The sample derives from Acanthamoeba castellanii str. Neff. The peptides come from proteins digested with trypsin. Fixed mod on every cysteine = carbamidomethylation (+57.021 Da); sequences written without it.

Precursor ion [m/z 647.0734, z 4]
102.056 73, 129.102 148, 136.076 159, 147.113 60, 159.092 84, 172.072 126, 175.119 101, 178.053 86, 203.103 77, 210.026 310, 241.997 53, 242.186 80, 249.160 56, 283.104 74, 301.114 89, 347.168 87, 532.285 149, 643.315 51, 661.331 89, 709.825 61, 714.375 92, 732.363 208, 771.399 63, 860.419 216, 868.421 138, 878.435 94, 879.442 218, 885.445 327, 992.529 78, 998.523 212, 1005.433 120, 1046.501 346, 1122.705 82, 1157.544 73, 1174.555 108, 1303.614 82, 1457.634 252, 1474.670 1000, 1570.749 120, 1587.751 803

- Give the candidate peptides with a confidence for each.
  - GNIKETAGNLLGNEQWQAEGKGDR (confidence 99%)

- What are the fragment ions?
  102.056: imm E
159.092: y4+++
172.072: b2
175.119: y1
242.186: int(IK)
283.104: int(GNE-H2O)
301.114: int(GNE)
347.168: y3
532.285: y5
643.315: y6-H2O
661.331: y6
714.375: b7
732.363: y7
771.399: b8
860.419: y8
868.421: b9-NH3
885.445: b9
998.523: b10
1046.501: y9
1157.544: y10-NH3
1174.555: y10
1303.614: y11
1457.634: y13-NH3
1474.670: y13
1587.751: y14